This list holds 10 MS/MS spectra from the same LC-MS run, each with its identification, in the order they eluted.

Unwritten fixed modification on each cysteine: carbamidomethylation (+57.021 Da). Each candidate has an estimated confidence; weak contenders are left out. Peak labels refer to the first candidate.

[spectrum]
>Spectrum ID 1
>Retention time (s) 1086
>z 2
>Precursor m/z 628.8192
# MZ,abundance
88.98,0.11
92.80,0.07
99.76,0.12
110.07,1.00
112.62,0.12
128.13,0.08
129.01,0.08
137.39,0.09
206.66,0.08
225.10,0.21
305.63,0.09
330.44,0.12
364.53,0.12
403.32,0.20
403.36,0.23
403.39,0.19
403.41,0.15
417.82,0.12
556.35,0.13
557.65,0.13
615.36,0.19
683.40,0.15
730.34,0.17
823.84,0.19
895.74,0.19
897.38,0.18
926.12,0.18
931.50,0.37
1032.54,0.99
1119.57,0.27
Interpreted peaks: {"imm(H)": 110.07, "b2": 225.10, "y6": 615.36, "y9": 931.50, "y10": 1032.54, "y11": 1119.57}
Candidates:
1) HSTTSQAIQAGR - probable
Elemental formula: C50H85N19O19; Calculated monoisotopic mass: 1255.6269 Da; Share of listed intensity explained: 48%; Bond coverage: 4 of 11; Species: Schistosoma mansoni

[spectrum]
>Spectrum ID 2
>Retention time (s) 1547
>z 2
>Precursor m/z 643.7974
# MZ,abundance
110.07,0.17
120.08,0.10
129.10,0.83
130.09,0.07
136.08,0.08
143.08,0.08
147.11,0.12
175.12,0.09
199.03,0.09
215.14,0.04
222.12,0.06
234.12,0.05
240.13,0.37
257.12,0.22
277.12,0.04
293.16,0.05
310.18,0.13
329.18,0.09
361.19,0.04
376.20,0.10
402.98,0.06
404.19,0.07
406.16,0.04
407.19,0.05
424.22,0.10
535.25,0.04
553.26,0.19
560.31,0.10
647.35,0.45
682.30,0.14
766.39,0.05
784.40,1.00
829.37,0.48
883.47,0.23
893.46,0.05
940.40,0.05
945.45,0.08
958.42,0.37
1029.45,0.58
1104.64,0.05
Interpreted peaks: {"imm(F)": 120.08, "y1-H2O": 129.10, "y1-NH3": 130.09, "imm(Y)": 136.08, "y1": 147.11, "b2-H2O": 240.13, "int(EF)": 277.12, "y2": 310.18, "b3": 329.18, "int(EFE)": 406.16, "y3-NH3": 407.19, "y3": 424.22, "y4-H2O": 535.25, "y4": 553.26, "y5": 682.30, "y6": 829.37, "y7-H2O": 940.40, "y7": 958.42, "y8": 1029.45}
Candidates:
1) EKAEFEENYK - confident
Elemental formula: C57H83N13O21; Calculated monoisotopic mass: 1285.5826 Da; Share of listed intensity explained: 55%; Bond coverage: 8 of 9; Species: Schistosoma mansoni
Looks chimeric with: AANFVHSQAVSR, 2+, precursor 643.83. Ions: b2 143.08, y1 175.12, b3 257.12, b4 404.19, y5 560.31, y6 647.35, y7 784.40, y8 883.47

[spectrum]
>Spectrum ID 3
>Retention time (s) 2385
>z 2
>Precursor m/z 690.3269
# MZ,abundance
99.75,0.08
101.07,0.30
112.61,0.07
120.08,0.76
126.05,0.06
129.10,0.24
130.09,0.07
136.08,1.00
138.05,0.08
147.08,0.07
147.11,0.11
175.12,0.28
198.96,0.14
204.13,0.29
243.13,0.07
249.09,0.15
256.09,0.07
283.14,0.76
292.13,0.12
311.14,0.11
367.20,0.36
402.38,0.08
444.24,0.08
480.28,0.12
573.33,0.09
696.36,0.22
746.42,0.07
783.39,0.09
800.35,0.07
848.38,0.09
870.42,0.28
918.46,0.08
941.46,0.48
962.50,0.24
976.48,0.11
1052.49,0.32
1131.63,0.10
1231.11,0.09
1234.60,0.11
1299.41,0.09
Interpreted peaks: {"imm(Q)": 101.07, "imm(F)": 120.08, "y1-H2O": 129.10, "y1-NH3": 130.09, "imm(Y)": 136.08, "y1": 147.11, "y2": 204.13, "int(EL)": 243.13, "a2": 283.14, "int(YQ)": 292.13, "b2": 311.14, "y3": 367.20, "y4": 480.28, "y6": 696.36, "y7": 783.39, "y8": 870.42, "y9": 941.46, "y10-NH3": 1052.49}
Candidates:
1) FYQASSSELYGK - confident
Elemental formula: C63H90N14O21; Calculated monoisotopic mass: 1378.6405 Da; Share of listed intensity explained: 71%; Bond coverage: 9 of 11; Species: Schistosoma mansoni

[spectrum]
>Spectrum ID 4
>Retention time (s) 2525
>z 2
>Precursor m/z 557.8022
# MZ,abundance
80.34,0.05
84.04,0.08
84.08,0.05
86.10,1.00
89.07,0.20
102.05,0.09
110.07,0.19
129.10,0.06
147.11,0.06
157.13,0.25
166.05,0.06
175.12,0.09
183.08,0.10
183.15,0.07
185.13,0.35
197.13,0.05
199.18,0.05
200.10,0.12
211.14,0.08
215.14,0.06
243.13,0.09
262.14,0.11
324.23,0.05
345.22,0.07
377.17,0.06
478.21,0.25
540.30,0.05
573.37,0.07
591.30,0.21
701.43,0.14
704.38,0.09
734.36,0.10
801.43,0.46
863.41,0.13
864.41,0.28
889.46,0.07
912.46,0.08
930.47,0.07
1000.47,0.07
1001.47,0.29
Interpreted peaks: {"imm(E-H2O)": 84.04, "imm(K-NH3)": 84.08, "imm(L/I)": 86.10, "imm(E)": 102.05, "y1-H2O": 129.10, "y1": 147.11, "a2": 157.13, "int(PL-CO)": 183.15, "b2": 185.13, "int(LT-H2O)": 197.13, "int(PL)": 211.14, "int(LT)": 215.14, "y2": 262.14, "int(PLL)": 324.23, "y3": 377.17, "y4": 478.21, "int(PLLTD)": 540.30, "y5": 591.30, "y6": 704.38, "y7": 801.43, "y8-H2O": 912.46, "y8": 930.47}
Candidates:
1) IAEPLLTDDK - confident
Elemental formula: C49H83N11O18; Calculated monoisotopic mass: 1113.5918 Da; Share of listed intensity explained: 63%; Bond coverage: 8 of 9; Species: Schistosoma mansoni

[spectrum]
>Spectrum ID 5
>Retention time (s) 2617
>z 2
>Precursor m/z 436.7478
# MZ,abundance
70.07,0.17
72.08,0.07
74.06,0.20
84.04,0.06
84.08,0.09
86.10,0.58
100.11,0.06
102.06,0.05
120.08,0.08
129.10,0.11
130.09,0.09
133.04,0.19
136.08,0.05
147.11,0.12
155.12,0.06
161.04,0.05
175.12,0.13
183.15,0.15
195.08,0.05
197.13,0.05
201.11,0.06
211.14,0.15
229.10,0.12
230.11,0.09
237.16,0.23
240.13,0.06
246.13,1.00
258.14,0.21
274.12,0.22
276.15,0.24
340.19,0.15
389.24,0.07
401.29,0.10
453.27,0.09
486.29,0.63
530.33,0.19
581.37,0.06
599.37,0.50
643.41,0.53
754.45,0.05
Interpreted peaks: {"imm(P)": 70.07, "imm(E-H2O)": 84.04, "imm(K-NH3)": 84.08, "imm(L/I)": 86.10, "imm(E)": 102.06, "y1-H2O": 129.10, "y1-NH3": 130.09, "a1": 133.04, "y1": 147.11, "int(LP-CO)": 183.15, "int(LP)": 211.14, "a2": 246.13, "y2-H2O": 258.14, "b2": 274.12, "y2": 276.15, "int(PIE)": 340.19, "y3": 389.24, "int(LPIE)": 453.27, "y4": 486.29, "y5-H2O": 581.37, "y5": 599.37}
Candidates:
1) CILPIEK - confident
Elemental formula: C39H69N9O11S; Calculated monoisotopic mass: 871.4837 Da; Share of listed intensity explained: 69%; Bond coverage: 5 of 6

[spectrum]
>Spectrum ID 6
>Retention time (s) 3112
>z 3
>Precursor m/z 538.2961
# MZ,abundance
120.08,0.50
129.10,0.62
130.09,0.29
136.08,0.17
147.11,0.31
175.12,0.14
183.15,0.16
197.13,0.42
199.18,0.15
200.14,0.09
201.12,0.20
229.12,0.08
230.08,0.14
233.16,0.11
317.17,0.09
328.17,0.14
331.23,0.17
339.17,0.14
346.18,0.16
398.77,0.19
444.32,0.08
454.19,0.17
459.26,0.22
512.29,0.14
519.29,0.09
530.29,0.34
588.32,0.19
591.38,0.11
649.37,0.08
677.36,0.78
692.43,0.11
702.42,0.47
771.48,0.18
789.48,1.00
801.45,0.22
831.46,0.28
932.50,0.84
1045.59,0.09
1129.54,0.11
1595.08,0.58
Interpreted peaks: {"imm(F)": 120.08, "y1-H2O": 129.10, "y1-NH3": 130.09, "imm(Y)": 136.08, "y1": 147.11, "int(PTF-H2O)": 328.17, "y3": 331.23, "int(PTF)": 346.18, "y4": 444.32, "int(PTFI)": 459.26, "b4": 519.29, "int(PTFIA)": 530.29, "b5-H2O": 588.32, "y5": 591.38, "a6": 649.37, "b6": 677.36, "y6": 692.43, "y7-H2O": 771.48, "y7": 789.48}
Candidates:
1) KYNISAM(+15.99)PTFIAIK - confident
Elemental formula: C75H121N17O20S; Calculated monoisotopic mass: 1611.8695 Da; Share of listed intensity explained: 53%; Bond coverage: 8 of 13; Species: Schistosoma mansoni

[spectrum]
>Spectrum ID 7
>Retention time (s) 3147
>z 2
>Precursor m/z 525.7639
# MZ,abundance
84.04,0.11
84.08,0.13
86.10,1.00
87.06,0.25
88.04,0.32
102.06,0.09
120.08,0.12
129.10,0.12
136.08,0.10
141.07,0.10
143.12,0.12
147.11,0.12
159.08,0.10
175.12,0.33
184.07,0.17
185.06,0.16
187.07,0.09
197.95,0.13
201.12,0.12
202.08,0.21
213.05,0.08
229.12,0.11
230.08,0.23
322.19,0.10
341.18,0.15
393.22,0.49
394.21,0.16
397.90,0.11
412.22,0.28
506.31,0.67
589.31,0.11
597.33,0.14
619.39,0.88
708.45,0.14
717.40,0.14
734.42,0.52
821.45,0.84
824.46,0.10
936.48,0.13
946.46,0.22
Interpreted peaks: {"imm(L/I)": 86.10, "a1": 87.06, "imm(D)": 88.04, "imm(F)": 120.08, "y1": 175.12, "int(DL-CO)": 201.12, "a2": 202.08, "b2-NH3": 213.05, "int(DL)": 229.12, "b2": 230.08, "y2": 322.19, "y3": 393.22, "y4": 506.31, "y5": 619.39, "y6": 734.42, "y7": 821.45, "y8": 936.48}
Candidates:
1) NDSDLLAFR - confident
Elemental formula: C45H71N13O16; Calculated monoisotopic mass: 1049.5142 Da; Share of listed intensity explained: 67%; Bond coverage: 8 of 8; Species: Schistosoma mansoni

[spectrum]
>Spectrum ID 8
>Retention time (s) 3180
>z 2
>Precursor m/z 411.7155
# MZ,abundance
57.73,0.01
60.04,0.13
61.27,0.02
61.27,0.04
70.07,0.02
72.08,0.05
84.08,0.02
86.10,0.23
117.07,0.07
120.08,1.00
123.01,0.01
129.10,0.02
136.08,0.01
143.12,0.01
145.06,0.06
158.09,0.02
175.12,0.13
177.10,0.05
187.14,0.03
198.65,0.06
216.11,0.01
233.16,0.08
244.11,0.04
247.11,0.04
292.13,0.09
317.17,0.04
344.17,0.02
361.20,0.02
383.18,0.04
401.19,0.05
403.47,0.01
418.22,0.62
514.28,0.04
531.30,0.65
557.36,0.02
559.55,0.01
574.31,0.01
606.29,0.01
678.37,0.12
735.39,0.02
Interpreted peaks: {"a1": 60.04, "imm(L/I)": 86.10, "a2": 117.07, "imm(F)": 120.08, "b2": 145.06, "y1-NH3": 158.09, "y1": 175.12, "int(GW-CO)": 216.11, "int(GW)": 244.11, "b3": 292.13, "y2-NH3": 344.17, "y2": 361.20, "y3-NH3": 401.19, "y3": 418.22, "y4-NH3": 514.28, "y4": 531.30, "y5": 678.37, "y6": 735.39}
Candidates:
1) SGFLGWR - confident
Elemental formula: C39H55N11O9; Calculated monoisotopic mass: 821.4184 Da; Share of listed intensity explained: 84%; Bond coverage: 6 of 6; Species: Schistosoma mansoni

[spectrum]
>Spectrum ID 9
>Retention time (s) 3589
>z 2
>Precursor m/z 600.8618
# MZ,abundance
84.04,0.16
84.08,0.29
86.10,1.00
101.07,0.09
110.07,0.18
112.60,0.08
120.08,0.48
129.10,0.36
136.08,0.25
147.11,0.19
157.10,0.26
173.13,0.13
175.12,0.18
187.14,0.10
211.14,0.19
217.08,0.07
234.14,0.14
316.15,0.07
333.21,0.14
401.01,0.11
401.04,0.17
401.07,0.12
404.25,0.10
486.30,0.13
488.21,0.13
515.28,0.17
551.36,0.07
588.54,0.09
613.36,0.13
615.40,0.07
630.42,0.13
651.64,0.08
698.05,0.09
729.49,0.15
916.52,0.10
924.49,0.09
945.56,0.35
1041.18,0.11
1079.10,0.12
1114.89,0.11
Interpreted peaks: {"imm(E-H2O)": 84.04, "imm(K-NH3)": 84.08, "imm(L/I)": 86.10, "a2": 129.10, "y1": 147.11, "b2": 157.10, "int(SE)": 217.08, "y2": 234.14, "int(VSE)": 316.15, "y3": 333.21, "y4": 404.25, "y6": 630.42, "y7": 729.49, "y9": 945.56}
Candidates:
1) VGVSEVILAVSK - confident
Elemental formula: C54H97N13O17; Calculated monoisotopic mass: 1199.7125 Da; Share of listed intensity explained: 49%; Bond coverage: 8 of 11; Species: Schistosoma mansoni

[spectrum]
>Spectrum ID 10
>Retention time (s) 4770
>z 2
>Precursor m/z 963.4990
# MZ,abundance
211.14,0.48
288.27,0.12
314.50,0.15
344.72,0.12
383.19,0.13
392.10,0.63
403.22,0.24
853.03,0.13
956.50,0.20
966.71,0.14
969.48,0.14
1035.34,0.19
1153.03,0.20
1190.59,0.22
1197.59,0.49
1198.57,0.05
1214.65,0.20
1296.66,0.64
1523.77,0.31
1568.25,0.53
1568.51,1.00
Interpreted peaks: {"y4": 403.22, "b8": 969.48, "b10": 1197.59, "b11": 1296.66}
Candidates:
1) KGYFPVNYVEVINPLSS - probable
Elemental formula: C91H136N20O26; Calculated monoisotopic mass: 1924.9935 Da; Share of listed intensity explained: 24%; Bond coverage: 4 of 16

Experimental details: The biological material was derived from Schistosoma mansoni. Experimental condition: material: esophageal fragment of adult worm; time: adult, 45 days after mouse infection. The digest was prepared with trypsin. Note that the instrument was Q Exactive HF.